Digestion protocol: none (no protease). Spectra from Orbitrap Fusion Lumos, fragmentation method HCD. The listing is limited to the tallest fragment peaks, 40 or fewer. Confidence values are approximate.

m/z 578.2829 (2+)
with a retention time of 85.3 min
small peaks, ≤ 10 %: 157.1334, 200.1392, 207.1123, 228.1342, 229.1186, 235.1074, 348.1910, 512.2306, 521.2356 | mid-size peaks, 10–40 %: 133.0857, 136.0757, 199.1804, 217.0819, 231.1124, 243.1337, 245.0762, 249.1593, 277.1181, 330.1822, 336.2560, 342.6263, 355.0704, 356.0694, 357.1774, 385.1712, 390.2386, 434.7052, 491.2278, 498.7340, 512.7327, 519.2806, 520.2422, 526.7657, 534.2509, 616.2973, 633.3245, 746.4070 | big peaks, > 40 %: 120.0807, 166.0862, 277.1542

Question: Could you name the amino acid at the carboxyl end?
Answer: Residue: phenylalanine (F).

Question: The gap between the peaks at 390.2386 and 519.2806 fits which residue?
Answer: A difference of 129.0420 is observed; it matches glutamate (E), residue mass 129.0426.

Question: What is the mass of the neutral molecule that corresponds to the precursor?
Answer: 1154.551 Da. Working: subtract the proton mass 1.00728 from the m/z, then multiply by 2.

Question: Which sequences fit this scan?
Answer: LYLENIDEF
How sure: high

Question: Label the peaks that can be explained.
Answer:
imm. F 120.0807
imm. Y 136.0757
y1 166.0862
int NI-CO 200.1392
int DE-CO 217.0819
int NI 228.1342
int ID 229.1186
int LE 243.1337
int DE 245.0762
a2 249.1593
y2-H2O 277.1181
b2 277.1542
int LEN 357.1774
b3 390.2386
b4 519.2806
int YLEN 520.2422
b5-NH3 616.2973
b5 633.3245
b6 746.4070

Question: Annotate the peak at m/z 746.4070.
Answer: That's b6 at m/z 746.4070, in other words the first 6 residues (LYLENI), charge 1+.

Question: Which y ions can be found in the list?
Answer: y1.

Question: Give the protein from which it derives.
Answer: DNA polymerase delta subunit 3 (POLD3, Q15054), residues 5 to 13.

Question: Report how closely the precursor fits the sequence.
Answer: The theoretical value, m/z 578.2821, yields a relative error of +1.5 ppm.